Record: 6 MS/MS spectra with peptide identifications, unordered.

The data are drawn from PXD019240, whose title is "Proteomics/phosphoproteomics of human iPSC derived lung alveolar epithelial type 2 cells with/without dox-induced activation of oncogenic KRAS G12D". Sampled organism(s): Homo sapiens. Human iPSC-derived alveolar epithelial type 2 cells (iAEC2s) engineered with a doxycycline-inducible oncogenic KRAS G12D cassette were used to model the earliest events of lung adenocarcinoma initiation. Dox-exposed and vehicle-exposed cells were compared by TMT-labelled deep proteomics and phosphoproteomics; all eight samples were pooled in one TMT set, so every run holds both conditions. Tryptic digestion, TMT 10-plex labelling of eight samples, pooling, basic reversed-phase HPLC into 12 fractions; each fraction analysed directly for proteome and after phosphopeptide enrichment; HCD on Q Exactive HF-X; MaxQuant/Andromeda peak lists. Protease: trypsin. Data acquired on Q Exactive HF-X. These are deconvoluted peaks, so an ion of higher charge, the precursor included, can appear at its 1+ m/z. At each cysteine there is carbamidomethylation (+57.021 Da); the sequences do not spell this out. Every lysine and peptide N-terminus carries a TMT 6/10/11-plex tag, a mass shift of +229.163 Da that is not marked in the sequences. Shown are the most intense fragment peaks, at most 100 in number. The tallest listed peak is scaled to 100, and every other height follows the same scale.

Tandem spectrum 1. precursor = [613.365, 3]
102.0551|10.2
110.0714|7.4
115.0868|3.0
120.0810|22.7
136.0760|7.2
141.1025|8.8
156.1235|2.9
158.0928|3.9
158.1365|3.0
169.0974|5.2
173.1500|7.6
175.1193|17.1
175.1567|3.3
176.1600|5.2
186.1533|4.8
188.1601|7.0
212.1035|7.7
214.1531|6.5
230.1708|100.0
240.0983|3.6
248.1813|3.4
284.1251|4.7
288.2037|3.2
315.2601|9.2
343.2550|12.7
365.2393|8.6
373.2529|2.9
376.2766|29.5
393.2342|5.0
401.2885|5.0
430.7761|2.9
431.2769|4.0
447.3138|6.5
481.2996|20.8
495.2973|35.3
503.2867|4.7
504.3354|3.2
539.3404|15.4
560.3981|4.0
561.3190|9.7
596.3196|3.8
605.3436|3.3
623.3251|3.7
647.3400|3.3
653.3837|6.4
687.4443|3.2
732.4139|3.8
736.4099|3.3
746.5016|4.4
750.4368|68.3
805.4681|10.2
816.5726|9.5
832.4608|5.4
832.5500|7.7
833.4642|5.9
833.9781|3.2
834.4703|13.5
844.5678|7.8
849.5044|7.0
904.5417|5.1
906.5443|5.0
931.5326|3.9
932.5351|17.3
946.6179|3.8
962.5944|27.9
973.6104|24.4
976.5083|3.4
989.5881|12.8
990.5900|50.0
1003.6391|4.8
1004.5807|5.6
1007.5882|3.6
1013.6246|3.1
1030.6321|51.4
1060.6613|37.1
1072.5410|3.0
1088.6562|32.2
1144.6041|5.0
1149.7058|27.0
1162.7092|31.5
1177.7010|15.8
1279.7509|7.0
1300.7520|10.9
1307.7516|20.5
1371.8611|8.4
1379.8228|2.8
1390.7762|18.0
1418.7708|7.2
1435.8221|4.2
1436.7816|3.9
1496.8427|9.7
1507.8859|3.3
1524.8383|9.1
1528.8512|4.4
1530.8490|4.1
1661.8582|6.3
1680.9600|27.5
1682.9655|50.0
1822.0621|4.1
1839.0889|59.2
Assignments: y1 = 376.2766, y2 = 539.3404, y3 = 653.3837, y4 = 750.4368, y5 = 849.5044, b1 = 343.2550, b2 = 503.2867, b3++ = 430.7761, b4 = 989.5881, b4++ = 495.2973, b5 = 1088.6562, a1 = 315.2601, a3 = 832.5500, a5 = 1060.6613, internal CKE = 647.3400, imm E = 102.0551, imm Y = 136.0760, intact tag = 230.1708
Interpretation: LCKEVPNYK
Chance of being right: 99%
Other candidates: none
Calculated mass: 1837.0740 Da
Protein match: Small ribosomal subunit protein eS25 (RPS25, P62851)

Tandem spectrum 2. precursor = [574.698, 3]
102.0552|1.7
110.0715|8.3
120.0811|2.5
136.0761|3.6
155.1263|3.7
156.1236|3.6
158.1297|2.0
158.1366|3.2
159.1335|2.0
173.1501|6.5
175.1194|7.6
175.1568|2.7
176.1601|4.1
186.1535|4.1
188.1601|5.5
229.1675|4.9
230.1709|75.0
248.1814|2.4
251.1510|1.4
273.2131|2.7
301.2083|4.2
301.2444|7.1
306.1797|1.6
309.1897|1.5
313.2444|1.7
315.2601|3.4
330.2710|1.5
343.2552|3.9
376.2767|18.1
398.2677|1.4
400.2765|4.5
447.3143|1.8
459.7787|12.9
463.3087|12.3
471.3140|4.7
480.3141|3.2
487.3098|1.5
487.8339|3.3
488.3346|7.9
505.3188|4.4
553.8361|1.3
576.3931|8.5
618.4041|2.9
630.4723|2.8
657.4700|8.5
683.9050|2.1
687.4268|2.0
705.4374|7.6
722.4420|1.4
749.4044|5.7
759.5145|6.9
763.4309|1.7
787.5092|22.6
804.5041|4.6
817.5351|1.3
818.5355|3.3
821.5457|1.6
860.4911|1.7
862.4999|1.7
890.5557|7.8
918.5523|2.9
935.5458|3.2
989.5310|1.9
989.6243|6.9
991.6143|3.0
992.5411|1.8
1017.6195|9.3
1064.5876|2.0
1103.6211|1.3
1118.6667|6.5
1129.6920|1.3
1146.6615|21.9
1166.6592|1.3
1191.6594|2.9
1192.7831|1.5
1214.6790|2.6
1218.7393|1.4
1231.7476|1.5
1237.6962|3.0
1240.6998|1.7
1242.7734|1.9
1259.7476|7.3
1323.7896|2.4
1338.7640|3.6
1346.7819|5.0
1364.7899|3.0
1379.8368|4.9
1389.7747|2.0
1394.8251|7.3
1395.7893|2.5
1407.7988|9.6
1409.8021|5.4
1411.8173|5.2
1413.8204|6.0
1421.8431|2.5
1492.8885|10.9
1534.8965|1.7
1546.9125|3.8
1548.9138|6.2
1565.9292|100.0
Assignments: y1 = 175.1194, y7 = 1129.6920, y8 = 1242.7734, y9 = 1379.8368, b1 = 343.2552, b2 = 480.3141, b4 = 722.4420, b6 = 1192.7831, a1 = 315.2601, imm E = 102.0552, imm H = 110.0715, intact tag = 230.1709
Interpretation: IHLEIKQLNR
Chance of being right: 90%
Other candidates: none
Calculated mass: 1721.0718 Da
Protein match: Protein ERGIC-53 (LMAN1, P49257)

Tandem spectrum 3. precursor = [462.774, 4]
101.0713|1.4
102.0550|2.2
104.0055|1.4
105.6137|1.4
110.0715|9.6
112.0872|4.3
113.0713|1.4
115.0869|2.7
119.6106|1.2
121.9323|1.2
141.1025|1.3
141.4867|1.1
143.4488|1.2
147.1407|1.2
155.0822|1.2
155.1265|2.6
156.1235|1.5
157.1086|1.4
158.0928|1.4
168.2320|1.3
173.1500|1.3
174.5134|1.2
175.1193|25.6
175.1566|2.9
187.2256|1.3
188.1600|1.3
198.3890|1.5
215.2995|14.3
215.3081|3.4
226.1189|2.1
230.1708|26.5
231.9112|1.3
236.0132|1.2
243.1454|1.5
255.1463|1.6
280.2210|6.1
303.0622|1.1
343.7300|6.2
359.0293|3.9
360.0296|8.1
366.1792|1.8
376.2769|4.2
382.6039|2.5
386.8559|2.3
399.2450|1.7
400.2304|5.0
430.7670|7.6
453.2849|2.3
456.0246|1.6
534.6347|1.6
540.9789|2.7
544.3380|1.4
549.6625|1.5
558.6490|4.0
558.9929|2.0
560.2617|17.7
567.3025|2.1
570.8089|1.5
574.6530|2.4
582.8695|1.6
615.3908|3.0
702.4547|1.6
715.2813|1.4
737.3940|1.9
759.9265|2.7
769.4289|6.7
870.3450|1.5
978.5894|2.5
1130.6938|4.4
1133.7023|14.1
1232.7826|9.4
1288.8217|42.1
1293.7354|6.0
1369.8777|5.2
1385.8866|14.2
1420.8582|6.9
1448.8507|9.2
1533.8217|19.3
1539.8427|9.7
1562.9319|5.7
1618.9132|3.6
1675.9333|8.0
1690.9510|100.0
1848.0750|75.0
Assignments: y1 = 175.1193, y3 = 400.2304, y4 = 560.2617, y7++ = 567.3025, b5 = 1288.8217, b6 = 1448.8507, y1-H2O = 157.1086, y1-NH3 = 158.0928, a6 = 1420.8582, parent = 1848.0750, imm Q = 101.0713, imm R-NH3 = 112.0872, intact tag = 230.1708
Interpretation: KQTKDCPQR
Chance of being right: 95%
Other candidates: none
Calculated mass: 1847.0656 Da
Protein match: Kinetochore-associated protein NSL1 homolog (NSL1, Q96IY1)

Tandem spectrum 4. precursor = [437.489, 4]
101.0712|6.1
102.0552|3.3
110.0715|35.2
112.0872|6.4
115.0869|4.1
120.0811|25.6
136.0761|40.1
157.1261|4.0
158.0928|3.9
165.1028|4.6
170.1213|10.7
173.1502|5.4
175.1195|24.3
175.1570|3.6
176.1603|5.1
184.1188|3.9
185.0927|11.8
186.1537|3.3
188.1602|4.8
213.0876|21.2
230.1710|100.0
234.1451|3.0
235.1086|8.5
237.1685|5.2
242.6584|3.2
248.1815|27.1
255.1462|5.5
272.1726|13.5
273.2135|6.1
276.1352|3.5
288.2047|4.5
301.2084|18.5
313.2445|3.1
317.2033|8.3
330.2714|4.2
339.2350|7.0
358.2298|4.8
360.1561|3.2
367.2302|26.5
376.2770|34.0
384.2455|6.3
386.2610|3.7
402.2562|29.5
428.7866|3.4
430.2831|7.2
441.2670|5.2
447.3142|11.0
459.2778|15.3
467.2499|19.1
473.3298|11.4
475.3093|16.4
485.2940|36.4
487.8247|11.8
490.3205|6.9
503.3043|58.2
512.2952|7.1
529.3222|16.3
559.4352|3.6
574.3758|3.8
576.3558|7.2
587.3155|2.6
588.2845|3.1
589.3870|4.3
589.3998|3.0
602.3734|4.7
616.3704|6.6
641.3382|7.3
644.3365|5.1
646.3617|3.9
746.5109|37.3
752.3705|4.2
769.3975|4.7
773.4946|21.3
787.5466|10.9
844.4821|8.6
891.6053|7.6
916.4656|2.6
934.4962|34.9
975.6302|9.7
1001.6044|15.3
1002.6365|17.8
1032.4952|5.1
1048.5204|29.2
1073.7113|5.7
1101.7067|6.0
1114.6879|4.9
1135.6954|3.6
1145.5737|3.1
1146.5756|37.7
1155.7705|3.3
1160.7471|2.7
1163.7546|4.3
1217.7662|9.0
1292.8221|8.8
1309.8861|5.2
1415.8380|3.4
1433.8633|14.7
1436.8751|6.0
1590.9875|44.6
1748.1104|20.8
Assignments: y1 = 175.1195, y2 = 272.1726, y4 = 529.3222, y7++ = 467.2499, y8 = 1048.5204, y9 = 1145.5737, b1 = 301.2084, b2 = 402.2562, b3 = 503.3043, b4 = 602.3734, y1-NH3 = 158.0928, y2-NH3 = 255.1462, y4-NH3 = 512.2952, y5-NH3 = 641.3382, y6-NH3 = 769.3975, y7-NH3 = 916.4656, b2-H2O = 384.2455, b3-H2O = 485.2940, a1 = 273.2135, a3 = 475.3093, a4 = 574.3758, internal PDF = 360.1561, imm Q = 101.0712, imm E = 102.0552, imm R-NH3 = 112.0872, imm F = 120.0811, intact tag = 230.1710
Interpretation: ATTVPDFQETRPR
Chance of being right: 99%
Other candidates: none
Calculated mass: 1745.9263 Da
Protein match: Endophilin-B2 (SH3GLB2, Q9NR46)

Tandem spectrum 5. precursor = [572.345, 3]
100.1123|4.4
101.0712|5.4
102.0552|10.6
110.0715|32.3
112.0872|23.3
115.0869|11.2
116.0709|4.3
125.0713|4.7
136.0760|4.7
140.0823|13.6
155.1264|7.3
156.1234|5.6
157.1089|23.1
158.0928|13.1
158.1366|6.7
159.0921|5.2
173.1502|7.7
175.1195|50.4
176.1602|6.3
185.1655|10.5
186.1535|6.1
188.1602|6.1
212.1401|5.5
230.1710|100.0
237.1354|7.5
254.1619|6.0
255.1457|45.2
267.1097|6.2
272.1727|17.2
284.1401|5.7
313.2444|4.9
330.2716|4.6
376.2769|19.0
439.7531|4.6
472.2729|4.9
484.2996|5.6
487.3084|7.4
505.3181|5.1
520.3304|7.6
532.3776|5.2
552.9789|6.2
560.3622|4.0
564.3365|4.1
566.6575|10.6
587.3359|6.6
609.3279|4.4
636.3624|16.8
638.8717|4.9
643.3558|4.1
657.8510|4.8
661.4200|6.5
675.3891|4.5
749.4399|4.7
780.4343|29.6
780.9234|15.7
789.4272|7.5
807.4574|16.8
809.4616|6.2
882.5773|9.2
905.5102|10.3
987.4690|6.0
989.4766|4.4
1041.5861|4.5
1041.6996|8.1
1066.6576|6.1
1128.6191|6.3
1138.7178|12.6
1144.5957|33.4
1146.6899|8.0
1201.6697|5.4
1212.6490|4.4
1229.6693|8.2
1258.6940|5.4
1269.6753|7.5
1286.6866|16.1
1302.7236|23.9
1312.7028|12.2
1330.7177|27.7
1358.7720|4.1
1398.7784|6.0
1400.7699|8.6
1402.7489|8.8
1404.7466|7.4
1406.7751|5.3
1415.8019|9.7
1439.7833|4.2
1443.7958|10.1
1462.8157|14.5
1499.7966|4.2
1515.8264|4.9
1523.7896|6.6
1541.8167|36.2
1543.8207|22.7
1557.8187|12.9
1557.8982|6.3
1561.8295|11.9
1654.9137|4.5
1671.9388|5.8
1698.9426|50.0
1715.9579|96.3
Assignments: y1 = 376.2769, y2 = 505.3181, y3 = 636.3624, y4 = 749.4399, b3 = 472.2729, b4 = 609.3279, y2-H2O = 487.3084, imm E = 102.0552, imm H = 110.0715, intact tag = 230.1710
Interpretation: GNAHKIMEK
Chance of being right: 90%
Other candidates: none
Calculated mass: 1714.0168 Da
Protein match: Succinyl-CoA:3-ketoacid coenzyme A transferase 1, mitochondrial (OXCT1, P55809)

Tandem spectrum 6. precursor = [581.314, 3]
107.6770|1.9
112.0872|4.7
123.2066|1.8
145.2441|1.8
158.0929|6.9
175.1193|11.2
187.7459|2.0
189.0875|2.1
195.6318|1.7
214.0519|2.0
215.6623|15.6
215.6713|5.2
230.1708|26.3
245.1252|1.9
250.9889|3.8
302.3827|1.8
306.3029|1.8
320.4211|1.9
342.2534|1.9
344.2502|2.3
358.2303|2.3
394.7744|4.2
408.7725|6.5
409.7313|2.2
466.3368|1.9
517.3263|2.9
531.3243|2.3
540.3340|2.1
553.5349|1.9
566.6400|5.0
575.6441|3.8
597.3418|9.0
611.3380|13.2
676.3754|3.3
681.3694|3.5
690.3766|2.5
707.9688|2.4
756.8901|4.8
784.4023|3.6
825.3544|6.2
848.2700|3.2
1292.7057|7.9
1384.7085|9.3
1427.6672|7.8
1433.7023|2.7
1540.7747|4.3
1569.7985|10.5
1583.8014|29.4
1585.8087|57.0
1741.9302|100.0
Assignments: y1 = 175.1193, y8 = 825.3544, y11 = 1384.7085, b1 = 358.2303, b3++ = 408.7725, b6++ = 531.3243, b7++ = 611.3380, b8 = 1292.7057, b9++ = 690.3766, y1-NH3 = 158.0929, y2-NH3 = 245.1252, b9-H2O++ = 681.3694, parent-NH3+++ = 575.6441, parent = 1741.9302, imm R-NH3 = 112.0872, intact tag = 230.1708
Interpretation: QKTTGSCASTSR
Chance of being right: 99%
Other candidates: none
Calculated mass: 1740.9194 Da
Protein match: E3 ubiquitin-protein ligase TRIP12 (TRIP12, Q14669)